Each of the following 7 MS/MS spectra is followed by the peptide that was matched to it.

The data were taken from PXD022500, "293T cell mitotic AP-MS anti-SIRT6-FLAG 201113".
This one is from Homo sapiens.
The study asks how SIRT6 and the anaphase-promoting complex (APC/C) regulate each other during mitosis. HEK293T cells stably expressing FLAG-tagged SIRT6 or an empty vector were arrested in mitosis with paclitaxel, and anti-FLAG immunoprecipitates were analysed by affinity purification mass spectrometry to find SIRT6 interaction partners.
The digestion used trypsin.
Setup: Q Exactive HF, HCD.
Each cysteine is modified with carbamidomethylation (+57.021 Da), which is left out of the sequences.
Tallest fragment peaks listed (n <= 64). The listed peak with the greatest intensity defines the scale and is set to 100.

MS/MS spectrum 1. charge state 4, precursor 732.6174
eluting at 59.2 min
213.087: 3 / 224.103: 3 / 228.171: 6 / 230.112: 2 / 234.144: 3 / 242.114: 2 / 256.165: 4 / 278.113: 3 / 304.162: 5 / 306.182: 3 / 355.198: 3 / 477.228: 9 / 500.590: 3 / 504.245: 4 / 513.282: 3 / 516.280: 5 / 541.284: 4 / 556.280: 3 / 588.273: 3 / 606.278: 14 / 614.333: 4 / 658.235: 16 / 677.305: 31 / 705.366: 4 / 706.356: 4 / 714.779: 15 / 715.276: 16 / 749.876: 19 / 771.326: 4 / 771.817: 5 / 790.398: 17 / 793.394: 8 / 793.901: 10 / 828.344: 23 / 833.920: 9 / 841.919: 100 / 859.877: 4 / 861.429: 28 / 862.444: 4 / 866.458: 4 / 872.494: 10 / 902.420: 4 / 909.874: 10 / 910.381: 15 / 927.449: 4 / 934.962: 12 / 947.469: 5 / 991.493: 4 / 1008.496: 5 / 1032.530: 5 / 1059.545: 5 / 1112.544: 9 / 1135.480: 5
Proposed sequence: YGAASGVVPGSLWPSPEQLRELEAEER
Confidence in the match: strong
Formula: C129H199N35O43 | Matched intensity: 40% | Backbone bonds with an ion: 9 of 26 | Organism: Homo sapiens | Neutral mass: 2926.440 Da
Labelled peaks:
  224.10 internal-PGS-H2O
  230.11 internal-AAS
  242.11 internal-PGS
  256.17 internal-GVV
  304.16 y2
  355.20 internal-PGSL
  504.25 y4
  588.27 b7-H2O
  606.28 b7
  705.37 b8
  749.88 y12++
  793.39 y13++
  793.90 y13++ isotope
  841.92 y14++
  934.96 y15++
  991.49 y16++
  1059.55 b12

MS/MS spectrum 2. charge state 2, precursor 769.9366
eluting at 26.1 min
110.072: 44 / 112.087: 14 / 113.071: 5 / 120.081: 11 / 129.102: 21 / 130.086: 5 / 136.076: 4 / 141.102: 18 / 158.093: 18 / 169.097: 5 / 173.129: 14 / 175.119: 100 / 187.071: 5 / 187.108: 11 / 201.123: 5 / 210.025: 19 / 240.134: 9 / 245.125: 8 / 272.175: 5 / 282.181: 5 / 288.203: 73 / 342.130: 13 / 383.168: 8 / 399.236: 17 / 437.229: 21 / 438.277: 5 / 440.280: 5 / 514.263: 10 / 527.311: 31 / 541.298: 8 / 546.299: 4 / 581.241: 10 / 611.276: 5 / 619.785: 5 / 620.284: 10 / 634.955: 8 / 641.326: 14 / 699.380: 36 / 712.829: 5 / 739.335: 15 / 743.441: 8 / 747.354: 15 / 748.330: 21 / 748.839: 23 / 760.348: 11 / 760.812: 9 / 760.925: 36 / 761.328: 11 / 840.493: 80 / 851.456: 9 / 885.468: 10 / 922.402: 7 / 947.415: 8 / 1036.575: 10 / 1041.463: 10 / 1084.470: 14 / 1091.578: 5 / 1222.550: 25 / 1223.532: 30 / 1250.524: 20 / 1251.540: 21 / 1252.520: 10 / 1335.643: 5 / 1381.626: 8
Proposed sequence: VSLGEGRPPVLTASR
Confidence in the match: strong
Formula: C66H115N21O21 | Matched intensity: 34% | Backbone bonds with an ion: 5 of 14 | Organism: Homo sapiens | Neutral mass: 1537.859 Da
Labelled peaks:
  112.09 Imm-R-NH3
  158.09 y1-NH3
  169.10 b2-H2O
  175.12 y1
  187.11 b2
  245.13 y2-NH3
  282.18 b3-H2O
  527.31 y10++
  699.38 b7
  743.44 y7
  760.93 parent-H2O++
  840.49 y8

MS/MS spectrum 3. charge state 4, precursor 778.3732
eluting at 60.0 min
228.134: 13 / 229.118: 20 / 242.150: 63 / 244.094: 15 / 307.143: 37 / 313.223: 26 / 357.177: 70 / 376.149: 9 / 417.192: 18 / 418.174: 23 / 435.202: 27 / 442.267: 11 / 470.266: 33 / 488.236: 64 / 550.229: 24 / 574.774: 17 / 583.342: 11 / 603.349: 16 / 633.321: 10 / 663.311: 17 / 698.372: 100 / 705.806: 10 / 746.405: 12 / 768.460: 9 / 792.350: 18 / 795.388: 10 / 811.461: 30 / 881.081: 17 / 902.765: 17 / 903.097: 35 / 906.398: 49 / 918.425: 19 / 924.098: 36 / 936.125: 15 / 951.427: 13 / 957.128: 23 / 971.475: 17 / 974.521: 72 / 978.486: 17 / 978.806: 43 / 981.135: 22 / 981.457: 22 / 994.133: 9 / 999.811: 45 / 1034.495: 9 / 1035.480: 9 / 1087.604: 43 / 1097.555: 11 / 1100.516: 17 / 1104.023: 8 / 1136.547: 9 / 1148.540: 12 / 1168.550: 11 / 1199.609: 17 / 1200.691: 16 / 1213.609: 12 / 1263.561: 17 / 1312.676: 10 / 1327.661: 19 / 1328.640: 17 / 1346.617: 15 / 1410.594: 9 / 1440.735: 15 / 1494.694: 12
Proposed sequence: IGAVEEELNRVTELFM(ox)DNKNELDQCK
Confidence in the match: very strong
Formula: C130H212N36O48S2 | Matched intensity: 42% | Backbone bonds with an ion: 15 of 25 | Organism: Homo sapiens | Neutral mass: 3109.464 Da
Labelled peaks:
  228.13 internal-GAV
  242.15 b3
  307.14 y2
  357.18 internal-ELN
  417.19 y3-H2O
  418.17 y3-NH3
  435.20 y3
  442.27 a5
  470.27 b5
  550.23 y4
  574.77 y9++
  663.31 y5
  705.81 y11++
  792.35 y6
  881.08 y21+++
  906.40 y7
  924.10 y22+++
  957.13 y23+++
  999.81 y25+++
  1034.50 y8
  1148.54 y9
  1263.56 y10
  1410.59 y11
  1440.74 b13

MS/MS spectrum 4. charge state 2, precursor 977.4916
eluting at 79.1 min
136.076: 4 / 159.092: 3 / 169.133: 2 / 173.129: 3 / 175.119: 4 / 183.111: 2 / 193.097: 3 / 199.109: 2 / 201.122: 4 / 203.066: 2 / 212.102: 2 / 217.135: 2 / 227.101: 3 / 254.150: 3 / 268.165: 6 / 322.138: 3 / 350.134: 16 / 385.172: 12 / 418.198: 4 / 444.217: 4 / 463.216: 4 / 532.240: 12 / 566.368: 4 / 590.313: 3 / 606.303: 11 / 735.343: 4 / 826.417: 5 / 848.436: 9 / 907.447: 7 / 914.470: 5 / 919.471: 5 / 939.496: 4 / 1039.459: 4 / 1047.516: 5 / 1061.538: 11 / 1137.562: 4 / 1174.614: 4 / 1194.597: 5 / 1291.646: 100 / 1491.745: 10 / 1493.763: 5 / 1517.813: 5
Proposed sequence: SDFLSLPFQAIECSLAR
Confidence in the match: very strong
Formula: C87H136N22O27S | Matched intensity: 66% | Backbone bonds with an ion: 11 of 16 | Organism: Homo sapiens | Neutral mass: 1952.969 Da
Labelled peaks:
  173.13 internal-LS-CO
  175.12 y1
  183.11 internal-LS-H2O
  201.12 internal-LS
  203.07 b2
  322.14 a3
  350.13 b3
  463.22 b4
  532.24 b5-H2O
  606.30 y5
  735.34 y6
  848.44 y7
  907.45 b8
  919.47 y8
  1047.52 y9
  1194.60 y10
  1291.65 y11
  1491.75 y13

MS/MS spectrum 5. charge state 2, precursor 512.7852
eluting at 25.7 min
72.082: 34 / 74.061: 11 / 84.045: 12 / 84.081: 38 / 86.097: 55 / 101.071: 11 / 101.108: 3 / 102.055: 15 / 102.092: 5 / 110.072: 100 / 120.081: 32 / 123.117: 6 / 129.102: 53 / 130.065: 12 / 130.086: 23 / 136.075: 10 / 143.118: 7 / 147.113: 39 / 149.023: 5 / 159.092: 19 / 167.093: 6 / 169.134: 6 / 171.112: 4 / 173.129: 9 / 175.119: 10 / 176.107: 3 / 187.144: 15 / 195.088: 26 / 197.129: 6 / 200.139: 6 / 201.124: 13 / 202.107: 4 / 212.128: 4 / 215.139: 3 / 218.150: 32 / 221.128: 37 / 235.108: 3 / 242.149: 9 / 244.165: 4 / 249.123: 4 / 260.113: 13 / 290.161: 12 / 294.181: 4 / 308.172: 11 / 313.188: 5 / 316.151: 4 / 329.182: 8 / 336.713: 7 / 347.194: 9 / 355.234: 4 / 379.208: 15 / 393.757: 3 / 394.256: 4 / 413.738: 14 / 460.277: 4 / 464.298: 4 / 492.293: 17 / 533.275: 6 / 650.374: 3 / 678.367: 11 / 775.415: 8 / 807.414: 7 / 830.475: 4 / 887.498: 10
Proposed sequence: HGLALWEAK
Confidence in the match: very strong
Formula: C48H73N13O12 | Matched intensity: 66% | Backbone bonds with an ion: 8 of 8 | Neutral mass: 1023.556 Da
Labelled peaks:
  84.05 Imm-E-H2O
  84.08 Imm-K-NH3
  86.10 Imm-L/I
  101.11 Imm-K
  102.06 Imm-E
  110.07 Imm-H
  129.10 y1-H2O
  130.09 y1-NH3
  143.12 internal-GL-CO
  147.11 y1
  159.09 Imm-W
  167.09 a2
  171.11 internal-GL
  195.09 b2
  200.14 y2-H2O
  201.12 y2-NH3
  218.15 y2
  242.15 internal-GLA
  290.16 b3-H2O
  308.17 b3
  329.18 y3-H2O
  347.19 y3
  355.23 internal-GLAL
  379.21 b4
  464.30 a5
  492.29 b5
  533.28 y4
  650.37 a6
  678.37 b6
  807.41 b7
  830.48 y7
  887.50 y8

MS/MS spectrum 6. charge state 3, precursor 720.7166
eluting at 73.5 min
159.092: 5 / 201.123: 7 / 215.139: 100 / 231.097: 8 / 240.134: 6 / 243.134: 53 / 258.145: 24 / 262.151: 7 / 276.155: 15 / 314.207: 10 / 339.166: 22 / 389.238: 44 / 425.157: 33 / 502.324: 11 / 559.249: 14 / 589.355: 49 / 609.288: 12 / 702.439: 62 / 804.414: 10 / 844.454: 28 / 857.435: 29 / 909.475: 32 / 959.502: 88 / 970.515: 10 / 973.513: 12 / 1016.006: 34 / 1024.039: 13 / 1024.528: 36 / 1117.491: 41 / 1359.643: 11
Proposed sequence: IETELRDICNDVLSLLEK
Confidence in the match: very strong
Formula: C92H158N24O33S | Matched intensity: 65% | Backbone bonds with an ion: 9 of 17 | Organism: Homo sapiens | Neutral mass: 2159.128 Da
Labelled peaks:
  201.12 internal-LS
  215.14 a2
  231.10 internal-ET
  243.13 b2
  258.15 y2-H2O
  276.16 y2
  314.21 internal-LSL
  389.24 y3
  502.32 y4
  589.36 y5
  702.44 y6
  844.45 y14++
  857.44 b7
  959.50 y16++
  970.52 b8

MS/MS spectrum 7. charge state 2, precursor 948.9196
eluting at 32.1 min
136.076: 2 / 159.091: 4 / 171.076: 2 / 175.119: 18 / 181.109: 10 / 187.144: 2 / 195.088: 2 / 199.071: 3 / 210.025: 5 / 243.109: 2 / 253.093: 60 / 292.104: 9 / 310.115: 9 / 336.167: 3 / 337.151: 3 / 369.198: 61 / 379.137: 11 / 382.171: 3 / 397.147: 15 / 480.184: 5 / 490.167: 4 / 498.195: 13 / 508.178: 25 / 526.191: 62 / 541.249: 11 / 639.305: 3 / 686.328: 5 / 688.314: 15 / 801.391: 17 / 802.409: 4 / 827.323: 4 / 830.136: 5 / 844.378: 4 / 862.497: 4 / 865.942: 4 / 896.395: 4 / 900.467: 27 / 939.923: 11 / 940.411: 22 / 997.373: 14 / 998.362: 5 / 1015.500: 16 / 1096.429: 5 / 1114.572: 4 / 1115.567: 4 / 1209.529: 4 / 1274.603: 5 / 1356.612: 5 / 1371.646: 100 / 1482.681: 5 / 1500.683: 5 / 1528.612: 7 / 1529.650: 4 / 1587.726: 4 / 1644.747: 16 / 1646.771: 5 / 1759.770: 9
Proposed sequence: HDGSEPCVDVLFGDGHR
Confidence in the match: very strong
Formula: C79H117N25O28S | Matched intensity: 86% | Backbone bonds with an ion: 14 of 16 | Organism: Homo sapiens | Neutral mass: 1895.825 Da
Labelled peaks:
  175.12 y1
  195.09 internal-GH
  253.09 b2
  292.10 b3-H2O
  310.12 b3
  369.20 y3
  379.14 b4-H2O
  397.15 b4
  498.20 a5
  508.18 b5-H2O
  526.19 b5
  541.25 y5
  686.33 y12++
  688.31 y6
  801.39 y7
  900.47 y8
  939.92 parent-H2O++
  940.41 parent-NH3++
  997.37 b9
  1015.50 y9
  1096.43 b10
  1114.57 y10
  1115.57 y10 isotope
  1209.53 b11
  1274.60 y11
  1356.61 b12
  1371.65 y12
  1482.68 y13-H2O
  1500.68 y13
  1528.61 b14
  1587.73 y14
  1644.75 y15
  1759.77 y16